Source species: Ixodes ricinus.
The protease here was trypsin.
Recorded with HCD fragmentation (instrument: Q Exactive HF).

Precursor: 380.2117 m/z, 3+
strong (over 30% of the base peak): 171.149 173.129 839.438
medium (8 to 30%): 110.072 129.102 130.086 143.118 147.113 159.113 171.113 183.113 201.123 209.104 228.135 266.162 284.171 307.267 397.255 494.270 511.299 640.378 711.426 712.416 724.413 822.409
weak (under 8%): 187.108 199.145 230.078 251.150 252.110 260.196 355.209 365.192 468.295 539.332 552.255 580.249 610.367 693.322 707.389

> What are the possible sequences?
VSLDNVNHLK
Assignment confidence: 99%

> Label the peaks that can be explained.
- 110.072: imm H
- 129.102: y(1)-H2O
- 130.086: y(1)-NH3
- 147.113: y(1)
- 159.113: a(2)
- 187.108: b(2)
- 260.196: y(2)
- 365.192: int. NHL
- 397.255: y(3)
- 494.270: y(4)-NH3
- 511.299: y(4)
- 610.367: y(5)
- 707.389: y(6)-NH3
- 724.413: y(6)
- 822.409: y(7)-NH3
- 839.438: y(7)